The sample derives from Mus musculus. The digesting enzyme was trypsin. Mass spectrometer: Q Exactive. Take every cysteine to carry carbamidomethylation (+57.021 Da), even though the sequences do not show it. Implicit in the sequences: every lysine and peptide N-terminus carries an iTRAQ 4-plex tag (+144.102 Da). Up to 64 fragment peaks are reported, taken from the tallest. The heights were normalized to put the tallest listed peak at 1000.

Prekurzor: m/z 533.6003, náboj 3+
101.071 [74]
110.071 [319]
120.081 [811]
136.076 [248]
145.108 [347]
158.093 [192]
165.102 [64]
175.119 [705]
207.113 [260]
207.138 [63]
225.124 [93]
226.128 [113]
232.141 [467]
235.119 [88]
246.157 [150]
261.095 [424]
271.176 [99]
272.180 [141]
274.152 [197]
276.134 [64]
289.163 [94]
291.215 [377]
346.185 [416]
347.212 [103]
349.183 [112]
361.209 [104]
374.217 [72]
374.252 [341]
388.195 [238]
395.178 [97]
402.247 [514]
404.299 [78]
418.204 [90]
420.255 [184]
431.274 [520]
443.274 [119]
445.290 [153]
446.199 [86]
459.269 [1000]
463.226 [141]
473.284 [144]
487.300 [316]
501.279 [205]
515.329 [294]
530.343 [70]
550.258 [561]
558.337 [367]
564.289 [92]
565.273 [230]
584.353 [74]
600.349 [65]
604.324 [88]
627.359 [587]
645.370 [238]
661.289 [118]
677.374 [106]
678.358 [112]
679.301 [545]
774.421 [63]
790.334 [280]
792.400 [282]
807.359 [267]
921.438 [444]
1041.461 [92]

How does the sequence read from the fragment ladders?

At charge 3+, a precursor m/z of 533.6003 gives a neutral mass of 1597.779 Da.

The y ions, taken from the C-terminus, build up from water plus a proton (19.018):
y1 175.119: +156.101 = R
y3 349.183: +174.064 = tentatively S + S
y4 463.226: +114.043 = N
y5 550.258: +87.032 = S
y6 679.301: +129.043 = E
y7 807.359: +128.058 = Q
y9 1041.461: +234.102 = possibly A + Y, or F + S, or H + P (order not shown)
MH+ minus the last y ion: 557.33 = a stretch of undetermined residues

From the N-terminus, the b series, with one proton (1.007) as its origin:
b1 232.141: +231.134 = S with the terminal +144.10
b2 346.185: +114.044 = N
b3 459.269: +113.084 = L/I
b4 558.337: +99.068 = V
b5 645.370: +87.033 = S

From b 645.370, y 807.359 and the neutral mass: 147.06 = F

These steps get as far as SNLVSFQESN<174.064>R, leaving the gaps open. Any L could be I.

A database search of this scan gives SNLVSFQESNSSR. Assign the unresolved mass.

174.064: SS, 174.064 by calculation
The whole peptide comes to 1597.782 Da, against 1597.779 measured.

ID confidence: confident, 99%
Peak labels:
459.269,b3
120.081,imm(F)
175.119,y1
627.359,b5-H2O
550.258,y5
679.301,y6
431.274,a3
232.141,b1
346.185,b2
558.337,b4
145.108,tag ion
790.334,y7-NH3
807.359,y7
645.370,b5
158.093,y1-NH3
463.226,y4
661.289,y6-H2O
349.183,y3
395.178,y7-H2O(2+)
1041.461,y9
446.199,y4-NH3
101.071,imm(Q)
530.343,a4
276.134,internal FQ
774.421,b6-H2O